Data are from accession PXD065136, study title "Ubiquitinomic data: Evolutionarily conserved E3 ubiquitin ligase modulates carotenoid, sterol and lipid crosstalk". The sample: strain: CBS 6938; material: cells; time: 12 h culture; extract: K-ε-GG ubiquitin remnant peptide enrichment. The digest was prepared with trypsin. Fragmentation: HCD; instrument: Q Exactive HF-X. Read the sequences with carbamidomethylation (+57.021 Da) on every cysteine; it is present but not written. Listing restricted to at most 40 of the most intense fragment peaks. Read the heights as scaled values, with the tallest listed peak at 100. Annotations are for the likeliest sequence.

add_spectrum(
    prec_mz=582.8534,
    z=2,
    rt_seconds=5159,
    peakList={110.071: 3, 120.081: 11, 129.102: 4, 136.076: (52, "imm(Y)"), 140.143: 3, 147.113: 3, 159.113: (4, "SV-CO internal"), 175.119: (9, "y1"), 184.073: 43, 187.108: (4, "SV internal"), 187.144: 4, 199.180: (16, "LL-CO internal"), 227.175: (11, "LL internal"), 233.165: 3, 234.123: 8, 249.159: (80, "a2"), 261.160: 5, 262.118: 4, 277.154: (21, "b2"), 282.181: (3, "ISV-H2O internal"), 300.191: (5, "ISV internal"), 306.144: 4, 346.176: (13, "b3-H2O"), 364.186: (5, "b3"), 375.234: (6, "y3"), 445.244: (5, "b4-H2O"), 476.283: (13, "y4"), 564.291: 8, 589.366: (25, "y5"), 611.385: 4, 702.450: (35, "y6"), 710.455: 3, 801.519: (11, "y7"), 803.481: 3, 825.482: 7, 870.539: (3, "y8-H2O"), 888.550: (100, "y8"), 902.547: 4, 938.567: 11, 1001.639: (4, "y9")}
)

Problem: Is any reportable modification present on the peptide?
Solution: No modifications to list.

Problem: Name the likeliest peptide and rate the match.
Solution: YISVLLTSLR
Match confidence: confident, 99%
Also possible: none close